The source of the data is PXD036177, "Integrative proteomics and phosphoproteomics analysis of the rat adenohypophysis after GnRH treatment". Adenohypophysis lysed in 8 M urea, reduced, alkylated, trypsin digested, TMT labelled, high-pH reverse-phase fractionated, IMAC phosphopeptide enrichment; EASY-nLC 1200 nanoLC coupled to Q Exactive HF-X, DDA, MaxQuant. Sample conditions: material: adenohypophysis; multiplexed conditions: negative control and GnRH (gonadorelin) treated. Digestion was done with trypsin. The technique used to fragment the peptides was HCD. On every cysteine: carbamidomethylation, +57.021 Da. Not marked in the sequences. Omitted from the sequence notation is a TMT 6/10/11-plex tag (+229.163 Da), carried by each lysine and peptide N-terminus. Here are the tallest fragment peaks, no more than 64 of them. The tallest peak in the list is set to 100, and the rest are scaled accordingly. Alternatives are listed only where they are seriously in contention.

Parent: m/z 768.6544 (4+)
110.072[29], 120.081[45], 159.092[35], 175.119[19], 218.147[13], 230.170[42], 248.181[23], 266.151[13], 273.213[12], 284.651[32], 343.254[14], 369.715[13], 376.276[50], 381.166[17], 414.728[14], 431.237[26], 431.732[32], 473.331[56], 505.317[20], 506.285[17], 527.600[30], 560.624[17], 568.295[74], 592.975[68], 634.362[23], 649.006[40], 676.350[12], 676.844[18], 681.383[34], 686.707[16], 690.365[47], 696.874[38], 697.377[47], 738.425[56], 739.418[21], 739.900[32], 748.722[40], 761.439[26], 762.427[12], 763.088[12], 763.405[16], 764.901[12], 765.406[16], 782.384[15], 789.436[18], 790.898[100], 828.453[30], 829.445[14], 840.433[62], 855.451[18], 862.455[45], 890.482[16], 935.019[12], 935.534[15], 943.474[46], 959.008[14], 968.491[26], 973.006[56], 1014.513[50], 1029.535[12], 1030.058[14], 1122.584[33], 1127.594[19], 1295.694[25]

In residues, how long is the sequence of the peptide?
Length: 24 residues.

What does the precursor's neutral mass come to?
3070.588 Da; that is (m/z − 1.00728) times 4.

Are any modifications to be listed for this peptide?
No, none to report.

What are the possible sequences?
{"ERPQDRPEDLDVPPALADFIHQQR": "99%"}

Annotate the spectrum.
* 175.119 = y(1) +R
* 431.237 = y(3) +QQ
* 568.295 = y(4) +H
* 284.651 = y(4)^2
* 681.383 = y(5) +I
* 828.453 = y(6) +F
* 414.728 = y(6)^2
* 943.474 = y(7) +D
* 1014.513 = y(8) +A
* 1127.594 = y(9) +L
* 1295.694 = y(11) +PA
* 696.874 = y(12)^2 +P
* 855.451 = b(5)
* 506.285 = b(6)^2 +R
* 676.844 = b(9)^2 +PED
* 790.898 = b(11)^2 +LD
* 527.600 = b(11)^3
* 840.433 = b(12)^2 +V
* 560.624 = b(12)^3
* 592.975 = b(13)^3 +P
* 973.006 = b(15)^2 +PA
* 649.006 = b(15)^3
* 686.707 = b(16)^3 +L
* 1122.584 = b(18)^2 +AD
* 748.722 = b(18)^3
* 782.384 = b(11)-NH3^2
* 266.151 = PPA internal
* 110.072 = Imm-H
* 120.081 = Imm-F
* 230.170 = tag ion
* 697.377 = y(12)^2 13C

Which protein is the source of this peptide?
Exosome complex component 10 (Exosc10, D4A1X2), residues 222 to 245.

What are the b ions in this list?
b5, b6, b9, b11, b12, b13, b15, b16 and b18.